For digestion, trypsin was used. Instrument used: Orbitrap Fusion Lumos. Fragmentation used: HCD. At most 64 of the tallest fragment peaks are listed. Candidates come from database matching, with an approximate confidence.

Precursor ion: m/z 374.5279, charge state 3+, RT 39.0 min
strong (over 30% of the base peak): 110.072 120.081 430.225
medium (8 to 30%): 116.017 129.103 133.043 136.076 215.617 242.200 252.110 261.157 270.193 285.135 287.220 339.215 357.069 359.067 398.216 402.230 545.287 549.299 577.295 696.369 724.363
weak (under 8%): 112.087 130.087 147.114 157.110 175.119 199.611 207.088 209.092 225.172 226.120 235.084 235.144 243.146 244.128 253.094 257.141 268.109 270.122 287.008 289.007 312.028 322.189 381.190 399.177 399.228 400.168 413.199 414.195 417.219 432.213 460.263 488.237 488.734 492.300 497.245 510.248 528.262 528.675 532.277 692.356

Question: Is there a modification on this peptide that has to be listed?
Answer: Yes, the following: carbamidomethylation on C3.

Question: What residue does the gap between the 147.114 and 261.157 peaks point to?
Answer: The step is 114.043; asparagine (N) has residue mass 114.043 and matches it.

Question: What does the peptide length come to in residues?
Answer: 8 residues in total.

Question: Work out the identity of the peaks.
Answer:
147.114: y1
261.157: y2
398.216: y3
199.611: y3++
545.287: y4
692.356: y5
270.193: b2
430.225: b3
215.617: b3++
577.295: b4
724.363: b5
488.237: b7++
129.103: y1-H2O
130.087: y1-NH3
243.146: y2-H2O
244.128: y2-NH3
381.190: y3-NH3
528.262: y4-NH3
413.199: b3-NH3
242.200: a2
402.230: a3
549.299: a4
696.369: a5
252.110: HN internal
257.141: FH-CO internal
285.135: FH internal
399.177: FHN internal
110.072: imm(H)
112.087: imm(R-NH3)
120.081: imm(F)
133.043: imm(C(cam))

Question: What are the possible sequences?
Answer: {"RLC[Carbamidomethyl]FFHNK": "near certain"}

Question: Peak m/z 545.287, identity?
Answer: m/z 545.287 represents y4, namely the last 4 residues (FHNK), charge 1+.

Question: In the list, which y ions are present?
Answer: y1, y2, y3, y4 and y5.

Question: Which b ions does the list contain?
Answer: b2, b3, b4, b5 and b7.

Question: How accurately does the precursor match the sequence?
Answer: The deviation from the calculated m/z of 374.5273 is +1.6 ppm.